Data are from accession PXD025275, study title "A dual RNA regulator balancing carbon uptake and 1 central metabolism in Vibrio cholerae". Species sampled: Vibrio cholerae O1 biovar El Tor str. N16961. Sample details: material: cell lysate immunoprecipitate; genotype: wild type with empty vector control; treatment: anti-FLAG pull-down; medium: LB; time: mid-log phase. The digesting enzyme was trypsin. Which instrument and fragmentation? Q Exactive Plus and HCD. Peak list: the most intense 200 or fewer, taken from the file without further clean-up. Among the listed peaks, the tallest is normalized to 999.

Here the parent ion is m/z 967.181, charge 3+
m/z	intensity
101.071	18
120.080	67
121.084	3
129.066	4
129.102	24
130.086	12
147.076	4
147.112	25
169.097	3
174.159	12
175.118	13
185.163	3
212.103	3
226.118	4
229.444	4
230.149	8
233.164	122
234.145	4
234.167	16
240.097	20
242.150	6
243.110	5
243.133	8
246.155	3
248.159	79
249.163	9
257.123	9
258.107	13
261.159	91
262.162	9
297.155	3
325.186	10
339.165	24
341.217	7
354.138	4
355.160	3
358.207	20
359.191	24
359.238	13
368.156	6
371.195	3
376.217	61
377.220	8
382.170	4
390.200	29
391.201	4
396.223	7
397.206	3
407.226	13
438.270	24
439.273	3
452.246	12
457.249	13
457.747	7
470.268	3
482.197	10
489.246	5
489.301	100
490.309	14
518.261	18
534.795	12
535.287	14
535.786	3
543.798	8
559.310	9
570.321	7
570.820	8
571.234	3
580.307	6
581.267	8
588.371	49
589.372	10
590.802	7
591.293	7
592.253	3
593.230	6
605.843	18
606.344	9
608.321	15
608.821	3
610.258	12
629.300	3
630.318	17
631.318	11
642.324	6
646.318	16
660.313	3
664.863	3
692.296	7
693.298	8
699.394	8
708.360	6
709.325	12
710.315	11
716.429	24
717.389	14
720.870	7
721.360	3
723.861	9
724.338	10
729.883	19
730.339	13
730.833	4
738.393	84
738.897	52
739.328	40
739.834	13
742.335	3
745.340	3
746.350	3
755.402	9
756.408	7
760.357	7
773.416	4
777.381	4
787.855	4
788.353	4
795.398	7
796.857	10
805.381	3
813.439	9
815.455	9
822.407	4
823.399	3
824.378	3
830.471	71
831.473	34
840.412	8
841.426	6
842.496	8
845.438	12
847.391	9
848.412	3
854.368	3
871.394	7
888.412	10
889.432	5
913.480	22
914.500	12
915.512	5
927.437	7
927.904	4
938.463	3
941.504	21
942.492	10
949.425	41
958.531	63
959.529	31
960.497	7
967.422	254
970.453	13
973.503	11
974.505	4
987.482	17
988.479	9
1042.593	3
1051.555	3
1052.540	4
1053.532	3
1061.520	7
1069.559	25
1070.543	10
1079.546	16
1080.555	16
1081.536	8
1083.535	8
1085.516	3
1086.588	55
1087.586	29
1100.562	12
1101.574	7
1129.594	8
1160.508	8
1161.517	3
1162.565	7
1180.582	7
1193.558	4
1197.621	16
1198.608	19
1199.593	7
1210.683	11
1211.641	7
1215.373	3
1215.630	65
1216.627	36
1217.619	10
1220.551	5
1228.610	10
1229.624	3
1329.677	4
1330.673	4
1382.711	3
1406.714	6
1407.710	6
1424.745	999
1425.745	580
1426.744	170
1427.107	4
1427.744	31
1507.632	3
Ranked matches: {"KTLM[Oxidation]AVGLAAVMSIPFAANAADYVIDTK as its M+2 isotope": "uncertain"}
Precursor neutral mass: 2898.521 Da (M+2 peak)
Matched peaks:
mz,ion
147.11,y1
248.16,y2
738.39,y6
1180.58,y11
848.41,y16²⁺
230.15,b2
717.39,b7
359.19,b7²⁺
830.47,b8
129.10,y1-H2O
130.09,y1-NH3
721.36,y6-NH3
489.25,y9-H2O²⁺
1162.57,y11-H2O
813.44,b8-NH3
407.23,b8-NH3²⁺
960.50,precursor-H2O³⁺
120.08,immonium F
121.08,immonium F 13C
249.16,y2 13C
831.47,b8 13C